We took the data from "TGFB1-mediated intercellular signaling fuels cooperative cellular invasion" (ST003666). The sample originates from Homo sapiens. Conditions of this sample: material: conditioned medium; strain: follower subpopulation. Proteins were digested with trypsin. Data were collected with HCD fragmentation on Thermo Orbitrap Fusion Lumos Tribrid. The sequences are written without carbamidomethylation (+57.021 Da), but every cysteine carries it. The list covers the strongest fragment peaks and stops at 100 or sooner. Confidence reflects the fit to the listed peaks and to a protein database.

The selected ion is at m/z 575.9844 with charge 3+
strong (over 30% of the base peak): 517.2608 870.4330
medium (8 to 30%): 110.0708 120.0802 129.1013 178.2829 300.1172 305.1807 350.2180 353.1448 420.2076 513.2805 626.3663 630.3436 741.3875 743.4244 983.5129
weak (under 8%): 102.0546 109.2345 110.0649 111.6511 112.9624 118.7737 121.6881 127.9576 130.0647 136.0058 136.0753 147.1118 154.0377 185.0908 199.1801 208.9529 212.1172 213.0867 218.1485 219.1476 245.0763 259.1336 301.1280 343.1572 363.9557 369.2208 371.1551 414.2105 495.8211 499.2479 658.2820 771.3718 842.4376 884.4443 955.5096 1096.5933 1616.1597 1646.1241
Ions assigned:
102.0546 → Imm-E
110.0708 → Imm-H
129.1013 → y1-H2O
136.0753 → Imm-Y
147.1118 → y1
185.0908 → internal PD-CO
213.0867 → internal PD
218.1485 → y2
245.0763 → internal DE
259.1336 → y5²⁺
300.1172 → internal PDS
301.1280 → internal HY
305.1807 → y3
350.2180 → b3
371.1551 → internal PDSA
414.2105 → internal IHY
420.2076 → y4
499.2479 → y5-H2O
513.2805 → b4
517.2608 → y5
626.3663 → b5
630.3436 → y6
741.3875 → b6
743.4244 → y7
842.4376 → a7
870.4330 → b7
983.5129 → b8
1096.5933 → b9
Proposed peptide: VIHYIDELLIPDSAK 0.99
Modified residues: none
Formula: C80H128N18O24
Calculated mass: 1724.9349 Da
Precursor mass error: -2.0 ppm
Protein's organism: Homo sapiens
Precursor neutral mass: 1724.931 Da
Stretches of unproven order: V1-H3